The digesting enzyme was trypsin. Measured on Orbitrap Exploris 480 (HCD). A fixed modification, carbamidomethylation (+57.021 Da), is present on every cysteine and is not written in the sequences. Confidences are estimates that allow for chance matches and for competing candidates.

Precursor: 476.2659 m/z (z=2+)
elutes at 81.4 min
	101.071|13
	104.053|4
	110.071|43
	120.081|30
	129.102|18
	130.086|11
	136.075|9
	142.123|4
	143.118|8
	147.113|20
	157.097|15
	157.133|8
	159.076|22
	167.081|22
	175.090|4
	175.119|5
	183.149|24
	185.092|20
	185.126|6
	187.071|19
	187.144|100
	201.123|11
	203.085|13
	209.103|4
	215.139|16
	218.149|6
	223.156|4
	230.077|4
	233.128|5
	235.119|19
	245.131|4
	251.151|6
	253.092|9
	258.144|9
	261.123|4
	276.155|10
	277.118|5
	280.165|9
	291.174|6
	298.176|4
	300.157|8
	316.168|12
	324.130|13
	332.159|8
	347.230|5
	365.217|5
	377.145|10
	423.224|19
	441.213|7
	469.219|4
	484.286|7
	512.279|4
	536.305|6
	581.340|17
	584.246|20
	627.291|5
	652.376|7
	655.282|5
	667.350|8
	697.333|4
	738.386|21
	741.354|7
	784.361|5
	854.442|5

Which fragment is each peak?
- 147.11: y1 +K
- 347.23: y3 +IS
- 484.29: y4 +H
- 581.34: y5 +P
- 291.17: y5^2
- 652.38: y6 +A
- 187.07: b2 +DA
- 300.16: b3 +L
- 129.10: y1-H2O
- 130.09: y1-NH3
- 159.08: a2
- 110.07: imm H

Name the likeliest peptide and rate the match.
DALAPHISK
Estimated confidence: very high

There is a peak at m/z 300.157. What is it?
The peak at m/z 300.157 is the ion b3, which here means the first 3 residues (DAL), charge 1+.